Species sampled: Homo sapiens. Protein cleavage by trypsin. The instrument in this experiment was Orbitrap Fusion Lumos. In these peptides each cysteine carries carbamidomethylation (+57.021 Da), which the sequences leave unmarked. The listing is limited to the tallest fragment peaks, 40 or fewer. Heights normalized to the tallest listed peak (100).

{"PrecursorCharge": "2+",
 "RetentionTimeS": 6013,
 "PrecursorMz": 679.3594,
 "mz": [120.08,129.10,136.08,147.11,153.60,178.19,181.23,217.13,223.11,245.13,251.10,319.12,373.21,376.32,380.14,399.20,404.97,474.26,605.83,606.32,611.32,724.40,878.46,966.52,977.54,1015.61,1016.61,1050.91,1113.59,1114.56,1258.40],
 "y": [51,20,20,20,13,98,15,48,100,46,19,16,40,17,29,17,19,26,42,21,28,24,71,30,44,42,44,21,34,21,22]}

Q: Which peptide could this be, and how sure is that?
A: {"FPFELLHTPEK": "99%"}

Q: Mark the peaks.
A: {"y1": 147.11, "y3": 373.21, "y4": 474.26, "y5": 611.32, "y6": 724.40, "y8": 966.52, "y9": 1113.59, "y10 2+": 605.83, "b2": 245.13, "y1-H2O": 129.10, "a2": 217.13, "immonium F": 120.08}

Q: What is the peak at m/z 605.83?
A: m/z: 605.83 | Ion: y10 2+ | Description: the last 10 residues (PFELLHTPEK), charge 2+

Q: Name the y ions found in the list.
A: y1, y3, y4, y5, y6, y8, y9 and y10.